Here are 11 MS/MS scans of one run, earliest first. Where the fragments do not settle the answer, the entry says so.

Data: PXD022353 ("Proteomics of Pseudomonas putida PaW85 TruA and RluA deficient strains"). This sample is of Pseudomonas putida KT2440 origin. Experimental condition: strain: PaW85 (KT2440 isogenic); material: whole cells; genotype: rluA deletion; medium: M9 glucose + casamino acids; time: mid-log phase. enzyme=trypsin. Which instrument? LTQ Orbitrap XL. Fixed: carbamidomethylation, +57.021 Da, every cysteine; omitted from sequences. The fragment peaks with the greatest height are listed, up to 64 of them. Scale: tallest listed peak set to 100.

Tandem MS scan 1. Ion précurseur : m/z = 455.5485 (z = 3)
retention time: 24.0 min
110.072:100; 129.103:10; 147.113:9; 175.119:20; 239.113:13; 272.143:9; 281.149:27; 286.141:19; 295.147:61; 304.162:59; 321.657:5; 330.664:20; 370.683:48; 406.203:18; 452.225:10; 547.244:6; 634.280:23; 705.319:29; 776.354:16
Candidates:
1. HTVGGHAASGADER (0.99)
Monoisotopic mass: 1363.6229 Da; Mass error: +0.6 ppm; From protein: L-threonine dehydratase (ilvA-I, Q88HB4); Location: 437-450; Residues the ladder does not order: H1-T2, V3-G5, G10-D12
Interpreted peaks:
Imm-H: 110.07
b6²⁺: 295.15
y2: 304.16
y7: 705.32
y6: 634.28
b7²⁺: 330.66
y1: 175.12
b6-H2O²⁺: 286.14
y8: 776.35
b2: 239.11
b5: 452.23
y5: 547.24
b7-H2O²⁺: 321.66

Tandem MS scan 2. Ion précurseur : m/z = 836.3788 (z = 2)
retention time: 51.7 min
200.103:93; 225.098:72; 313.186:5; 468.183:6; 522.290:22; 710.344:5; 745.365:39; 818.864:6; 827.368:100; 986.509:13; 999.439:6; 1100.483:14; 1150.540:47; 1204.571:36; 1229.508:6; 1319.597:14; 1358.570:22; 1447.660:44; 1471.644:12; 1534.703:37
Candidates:
1. HSQDSMQIANQAGER (0.90)
Monoisotopic mass: 1670.7431 Da; Mass error: -0.0 ppm; From protein: Methyl-accepting chemotaxis protein McpG (mcpG, Q88N45); Location: 534-548; Residues the ladder does not order: S5-M6, Q7-I8, A9-R15
Interpreted peaks:
precursor-H2O²⁺: 827.37
QA internal: 200.10
b2: 225.10
y13: 1447.66
y7: 745.37
y14: 1534.70
y11: 1204.57
y12: 1319.60
y9: 986.51
b4: 468.18
QIA internal: 313.19

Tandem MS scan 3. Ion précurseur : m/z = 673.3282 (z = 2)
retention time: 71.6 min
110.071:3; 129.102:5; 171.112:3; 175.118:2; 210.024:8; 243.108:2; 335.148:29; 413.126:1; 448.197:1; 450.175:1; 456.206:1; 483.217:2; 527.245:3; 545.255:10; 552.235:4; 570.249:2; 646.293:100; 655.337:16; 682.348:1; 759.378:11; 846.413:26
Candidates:
1. LGSNQSIPVDCR (0.99)
Monoisotopic mass: 1344.6456 Da; Mass error: -2.8 ppm; From protein: C4-dicarboxylate transport transcriptional regulatory protein (dctD-II, Q88NY7); Location: 271-282; Residues the ladder does not order: L1-G2, S3-Q5, P8-V9
Interpreted peaks:
y5: 646.29
y2: 335.15
y7: 846.41
y6: 759.38
b2: 171.11
y1: 175.12
b6-NH3: 570.25
NQ internal: 243.11
b5-NH3: 483.22
y3: 450.18
b7-H2O: 682.35

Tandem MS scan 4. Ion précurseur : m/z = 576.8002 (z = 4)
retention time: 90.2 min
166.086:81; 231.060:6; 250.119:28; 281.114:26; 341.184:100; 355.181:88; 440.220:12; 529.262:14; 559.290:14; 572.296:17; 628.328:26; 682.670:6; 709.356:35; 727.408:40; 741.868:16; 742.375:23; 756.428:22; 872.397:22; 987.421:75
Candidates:
1. RVVCGHIGGMSEHKGYYLLK (0.60)
2. something else (0.40)
Interpreted peaks:
b6²⁺: 355.18
b6: 709.36
y13²⁺+i: 742.38
y6: 756.43
b5: 572.30
y13²⁺: 741.87
YYL internal: 440.22

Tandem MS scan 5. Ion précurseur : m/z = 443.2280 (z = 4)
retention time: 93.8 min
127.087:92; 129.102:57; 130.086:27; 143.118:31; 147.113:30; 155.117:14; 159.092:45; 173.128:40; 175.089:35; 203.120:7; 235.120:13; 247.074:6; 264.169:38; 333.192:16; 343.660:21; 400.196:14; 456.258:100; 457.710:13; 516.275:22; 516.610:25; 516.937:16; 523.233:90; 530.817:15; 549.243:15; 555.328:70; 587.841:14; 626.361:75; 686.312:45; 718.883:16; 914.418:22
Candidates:
1. LRGEVAVMDIHDETGK (0.99)
Monoisotopic mass: 1768.8778 Da; Mass error: +2.9 ppm; From protein: DNA-directed RNA polymerase subunit beta (rpoB, Q88QP2); Location: 250-265; Residues the ladder does not order: L1-E4, D12-G15
Interpreted peaks:
b4: 456.26
b2-NH3²⁺: 127.09
y9²⁺: 523.23
b6: 626.36
b5: 555.33
y1-H2O: 129.10
y6: 686.31
y1: 147.11
y1-NH3: 130.09
y8: 914.42
y6²⁺: 343.66
y5: 549.24
y7²⁺: 400.20
y8²⁺: 457.71
MD internal: 247.07

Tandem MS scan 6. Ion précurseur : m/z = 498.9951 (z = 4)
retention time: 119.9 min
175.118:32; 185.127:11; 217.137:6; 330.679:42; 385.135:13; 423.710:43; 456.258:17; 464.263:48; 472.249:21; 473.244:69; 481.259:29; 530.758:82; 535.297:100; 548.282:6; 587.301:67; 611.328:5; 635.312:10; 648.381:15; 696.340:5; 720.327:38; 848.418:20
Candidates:
1. MIQTQSMLDVADNSGARR (0.90)
Monoisotopic mass: 1991.9517 Da; Mass error: -0.2 ppm; From protein: Large ribosomal subunit protein uL14 (rplN, Q88QM5); Location: 1-18; Residues the ladder does not order: M1-Q5, S6-M7, A11-D12, N13-R17
Interpreted peaks:
y10²⁺: 530.76
y9²⁺: 473.24
y11²⁺: 587.30
y8²⁺: 423.71
y6²⁺: 330.68
y1: 175.12
a2: 217.14
y13²⁺: 696.34
Probable second peptide in the scan: YRLDGDKLAAFAR (3+, m/z 499.27): y4 464.26, y5 535.30, b4 548.28, y6 648.38, b6 720.33, b7 848.42

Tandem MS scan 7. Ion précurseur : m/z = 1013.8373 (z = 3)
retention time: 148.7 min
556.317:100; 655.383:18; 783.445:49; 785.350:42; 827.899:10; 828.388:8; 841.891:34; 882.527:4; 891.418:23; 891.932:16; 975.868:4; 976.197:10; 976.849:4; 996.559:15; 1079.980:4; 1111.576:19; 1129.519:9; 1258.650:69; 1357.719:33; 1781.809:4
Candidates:
1. VEDKLGQHASDTCQIVFDNVQVPVANR (0.90)
Monoisotopic mass: 3038.4880 Da; Mass error: +0.7 ppm; From protein: 3-sulfinopropanoyl-CoA desulfinase (acd, Q88KS3); Location: 196-222; Residues the ladder does not order: V1-Q14, N19-V20, P23-R27
Interpreted peaks:
y5: 556.32
y11: 1258.65
y7: 783.45
b14²⁺: 785.35
b15²⁺: 841.89
y12: 1357.72
b16²⁺: 891.42
y10: 1111.58
y6: 655.38
y9: 996.56

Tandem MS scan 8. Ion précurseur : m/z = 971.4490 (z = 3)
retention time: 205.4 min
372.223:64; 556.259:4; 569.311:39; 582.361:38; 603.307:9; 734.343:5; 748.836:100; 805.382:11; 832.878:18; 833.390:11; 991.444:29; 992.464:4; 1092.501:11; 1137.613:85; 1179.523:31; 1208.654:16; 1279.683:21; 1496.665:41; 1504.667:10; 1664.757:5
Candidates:
1. YNGVEAMEILGAPAPGYSTGEAMAEVER (0.90)
Monoisotopic mass: 2911.3368 Da; Mass error: -4.0 ppm; From protein: Probable efflux pump membrane transporter TtgB (ttgB, Q88N31); Location: 817-844; Residues the ladder does not order: Y1-A12, P13-A14, P15-Y17, G20-E21, A24-R28
Interpreted peaks:
y14²⁺: 748.84
y14: 1496.67
y11: 1179.52
y9: 991.44
y16²⁺: 832.88
y7: 805.38
y10: 1092.50
y5: 603.31
y6: 734.34
y16: 1664.76

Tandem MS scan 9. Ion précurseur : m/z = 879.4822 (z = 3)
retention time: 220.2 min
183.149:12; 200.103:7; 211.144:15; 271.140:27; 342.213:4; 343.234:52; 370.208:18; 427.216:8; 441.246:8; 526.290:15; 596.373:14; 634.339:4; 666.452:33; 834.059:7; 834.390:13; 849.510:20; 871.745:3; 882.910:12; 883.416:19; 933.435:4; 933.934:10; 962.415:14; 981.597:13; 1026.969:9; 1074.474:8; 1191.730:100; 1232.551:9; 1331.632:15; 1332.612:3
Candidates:
1. GAAAVAYEEQGANVLPLTDVPLIPVK selected as M+1 (0.40)
2. GAAAVAYEAQDANVLPLTDVPLIPVK selected as M+1 (0.35)
3. GAAAVAYEEQGADVLPLTDVPLIPVK (0.10)
The fragments do not clearly separate these candidates.
Interpreted peaks (best match):
y11: 1191.73
y3: 343.23
y6: 666.45
b4: 271.14
b5: 370.21
PLTDV internal: 526.29
b14: 1331.63
LP internal: 211.14
y11²⁺: 596.37
y9: 981.60
LP-CO internal: 183.15
b13: 1232.55
b6: 441.25
PLTD internal: 427.22
b3: 200.10
a5: 342.21

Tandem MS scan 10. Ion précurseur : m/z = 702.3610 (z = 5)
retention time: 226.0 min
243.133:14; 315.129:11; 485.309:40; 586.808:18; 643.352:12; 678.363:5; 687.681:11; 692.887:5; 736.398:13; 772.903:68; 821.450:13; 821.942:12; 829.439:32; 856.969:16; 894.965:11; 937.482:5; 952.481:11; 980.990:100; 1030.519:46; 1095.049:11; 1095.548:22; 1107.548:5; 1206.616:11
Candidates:
1. GEQLLHPSGSTVLEVGDMLCVIGHEHNLPALGK (0.90)
Monoisotopic mass: 3506.7650 Da; Mass error: +1.0 ppm; From protein: K(+)/H(+) antiporter NhaP2 (nhaP2, Q88CW4); Location: 448-480; Residues the ladder does not order: G1-Q3, L4-H6, P7-T11, G23-L28, P29-K33
Interpreted peaks:
y18²⁺: 980.99
y14²⁺: 772.90
y19²⁺: 1030.52
y5: 485.31
y15²⁺: 829.44
y20²⁺+i: 1095.55
y11²⁺: 586.81
LE internal: 243.13
y12²⁺: 643.35
y20²⁺: 1095.05
y17²⁺: 952.48
b3: 315.13
b12: 1206.62
y16²⁺: 894.97
b11: 1107.55
y13²⁺: 692.89
b6: 678.36

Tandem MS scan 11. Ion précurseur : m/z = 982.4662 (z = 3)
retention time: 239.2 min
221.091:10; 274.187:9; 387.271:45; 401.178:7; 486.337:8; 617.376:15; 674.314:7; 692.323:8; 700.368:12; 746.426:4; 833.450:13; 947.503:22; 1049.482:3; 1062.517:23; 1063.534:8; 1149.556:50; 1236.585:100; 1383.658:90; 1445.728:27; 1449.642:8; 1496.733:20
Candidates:
1. GYEQTLEEVTNNALFSSDNSEMVLVR (0.99)
Monoisotopic mass: 2944.3760 Da; Mass error: +0.3 ppm; From protein: GTP cyclohydrolase 1 1 (folE1, Q88LV4); Location: 49-74; Residues the ladder does not order: G1-Y2, E3-L6, E7-V9, T10-A13, V25-R26
Interpreted peaks:
y11: 1236.59
y12: 1383.66
y10: 1149.56
y3: 387.27
y9: 1062.52
y8: 947.50
y13: 1496.73
y5: 617.38
y7: 833.45
b2: 221.09
y2: 274.19
b6: 692.32
b13: 1449.64
y4: 486.34
TNNA internal: 401.18
b6-H2O: 674.31
y6: 746.43
b9: 1049.48